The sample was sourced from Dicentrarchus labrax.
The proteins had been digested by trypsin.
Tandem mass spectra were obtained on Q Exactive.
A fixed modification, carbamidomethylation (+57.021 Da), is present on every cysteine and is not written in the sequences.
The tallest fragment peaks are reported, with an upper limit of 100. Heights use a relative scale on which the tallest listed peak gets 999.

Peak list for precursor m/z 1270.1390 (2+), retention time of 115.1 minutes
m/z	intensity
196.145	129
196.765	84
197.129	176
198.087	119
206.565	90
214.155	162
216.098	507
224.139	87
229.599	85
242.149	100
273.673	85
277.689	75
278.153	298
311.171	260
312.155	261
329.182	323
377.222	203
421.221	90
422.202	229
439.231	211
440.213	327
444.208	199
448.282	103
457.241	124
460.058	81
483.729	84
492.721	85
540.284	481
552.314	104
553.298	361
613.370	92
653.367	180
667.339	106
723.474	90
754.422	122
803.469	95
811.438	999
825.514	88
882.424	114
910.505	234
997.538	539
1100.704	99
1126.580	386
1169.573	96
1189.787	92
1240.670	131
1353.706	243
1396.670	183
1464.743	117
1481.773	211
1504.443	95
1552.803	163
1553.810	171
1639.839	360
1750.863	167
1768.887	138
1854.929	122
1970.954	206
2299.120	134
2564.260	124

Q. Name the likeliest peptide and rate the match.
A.
  QISQLDSQSAQNIESVGTLYVMK (prob. 99%)

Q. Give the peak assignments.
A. y2 = 278.15, y3 = 377.22, y4 = 540.28, y5 = 653.37, y6 = 754.42, y7 = 811.44, y8 = 910.51, y9 = 997.54, y10 = 1126.58, y12 = 1353.71, y13 = 1481.77, y14 = 1552.80, y15 = 1639.84, y17 = 1854.93, b2 = 242.15, b3 = 329.18, b4 = 457.24, y13-NH3 = 1464.74, y16-NH3 = 1750.86, b2-H2O = 224.14, b3-H2O = 311.17, b3-NH3 = 312.16, b4-H2O = 439.23, b4-NH3 = 440.21, b5-H2O = 552.31, b5-NH3 = 553.30, b6-H2O = 667.34, b8-H2O = 882.42, b13-NH3 = 1396.67, a2 = 214.16, internal SQ-H2O = 198.09, internal SQ = 216.10, internal SQLD = 444.21, y14 13C = 1553.81

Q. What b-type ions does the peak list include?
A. b2, b3 and b4.

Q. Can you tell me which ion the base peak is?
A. The peak at m/z 811.438 is y7: the last 7 residues (GTLYVMK), charge 1+.